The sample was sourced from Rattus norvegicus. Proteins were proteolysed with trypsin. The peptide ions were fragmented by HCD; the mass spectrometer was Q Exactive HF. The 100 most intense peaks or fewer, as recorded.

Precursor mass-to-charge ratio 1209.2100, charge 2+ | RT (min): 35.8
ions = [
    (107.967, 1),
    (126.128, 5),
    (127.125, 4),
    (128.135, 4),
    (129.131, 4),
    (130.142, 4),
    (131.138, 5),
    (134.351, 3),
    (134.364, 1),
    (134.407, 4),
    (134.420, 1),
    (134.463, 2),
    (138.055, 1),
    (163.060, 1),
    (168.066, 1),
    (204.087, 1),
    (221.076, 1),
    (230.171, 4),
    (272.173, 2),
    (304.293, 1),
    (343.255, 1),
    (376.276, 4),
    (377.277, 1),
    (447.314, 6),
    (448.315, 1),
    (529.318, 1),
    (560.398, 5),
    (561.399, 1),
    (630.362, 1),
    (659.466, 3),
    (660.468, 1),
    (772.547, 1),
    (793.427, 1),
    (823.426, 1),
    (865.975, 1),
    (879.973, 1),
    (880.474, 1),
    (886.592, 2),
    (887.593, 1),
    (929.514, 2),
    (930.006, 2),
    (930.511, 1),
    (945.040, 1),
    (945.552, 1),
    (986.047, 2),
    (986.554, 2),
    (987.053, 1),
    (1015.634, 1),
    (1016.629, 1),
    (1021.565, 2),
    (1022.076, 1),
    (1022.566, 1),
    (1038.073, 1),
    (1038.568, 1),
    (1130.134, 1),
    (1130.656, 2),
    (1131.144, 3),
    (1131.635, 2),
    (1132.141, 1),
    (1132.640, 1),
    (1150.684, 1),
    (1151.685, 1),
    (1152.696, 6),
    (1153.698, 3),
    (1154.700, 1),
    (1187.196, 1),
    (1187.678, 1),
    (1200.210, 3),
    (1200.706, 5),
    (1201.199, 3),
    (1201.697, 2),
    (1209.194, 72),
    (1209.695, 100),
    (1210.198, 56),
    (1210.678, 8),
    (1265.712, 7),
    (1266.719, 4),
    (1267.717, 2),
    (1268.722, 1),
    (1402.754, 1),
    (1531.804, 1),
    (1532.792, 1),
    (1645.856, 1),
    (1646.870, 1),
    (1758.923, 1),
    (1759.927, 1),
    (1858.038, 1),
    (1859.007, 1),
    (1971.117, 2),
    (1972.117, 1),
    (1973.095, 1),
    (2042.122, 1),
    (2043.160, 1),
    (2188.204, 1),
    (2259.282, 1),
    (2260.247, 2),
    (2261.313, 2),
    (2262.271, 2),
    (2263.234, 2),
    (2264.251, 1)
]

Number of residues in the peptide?
It contains 15 residues.

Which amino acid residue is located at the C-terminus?
That is lysine (K).

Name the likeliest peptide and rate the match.
- (+229.16)-LGETYK(+229.16)DHENIVIAK(+229.16) (prob. 99%)

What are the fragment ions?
[(126.128, "reporter"), (127.125, "reporter"), (128.135, "reporter"), (129.131, "reporter"), (130.142, "reporter"), (131.138, "reporter"), (230.171, "intact tag"), (343.255, "b1"), (376.276, "y1"), (377.277, "y1 iso1"), (447.314, "y2"), (448.315, "y2 iso1"), (529.318, "b3"), (560.398, "y3"), (561.399, "y3 iso1"), (630.362, "b4"), (659.466, "y4"), (660.468, "y4 iso1"), (772.547, "y5"), (793.427, "b5"), (823.426, "b10²⁺"), (879.973, "b11²⁺"), (880.474, "b11²⁺ iso1"), (886.592, "y6"), (887.593, "y6 iso1"), (929.514, "b12²⁺"), (945.040, "y12²⁺"), (986.047, "b13²⁺"), (986.554, "b13²⁺ iso1"), (987.053, "b13²⁺ iso2"), (1015.634, "y7"), (1016.629, "y7 iso1"), (1021.565, "b14²⁺"), (1038.073, "y14²⁺"), (1038.568, "y14²⁺ iso1"), (1150.684, "b6"), (1151.685, "b6 iso1"), (1152.696, "y8"), (1153.698, "y8 iso1"), (1154.700, "y8 iso2"), (1200.210, "parent-H2O²⁺"), (1200.706, "parent-H2O²⁺ iso1"), (1201.199, "parent-H2O²⁺ iso2"), (1201.697, "parent-H2O²⁺ iso3"), (1209.194, "parent²⁺"), (1209.695, "parent²⁺ iso1"), (1210.198, "parent²⁺ iso2"), (1265.712, "b7"), (1266.719, "b7 iso1"), (1267.717, "b7 iso2"), (1268.722, "b7 iso3"), (1402.754, "b8"), (1531.804, "b9"), (1645.856, "b10"), (1646.870, "b10 iso1"), (1758.923, "b11"), (1759.927, "b11 iso1"), (1858.038, "b12"), (1971.117, "b13"), (1972.117, "b13 iso1"), (2042.122, "b14")]

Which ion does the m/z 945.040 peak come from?
Ion y12²⁺ is the peak at m/z 945.040: the last 12 residues (TYKDHENIVIAK), charge 2+.

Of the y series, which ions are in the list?
y1, y2, y3, y4, y5, y6, y7, y8, y12 and y14.

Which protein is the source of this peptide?
Protein disulfide-isomerase (P4hb, P04785), residues 412 to 426.

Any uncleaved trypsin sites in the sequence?
The sequence shows 1: after K6.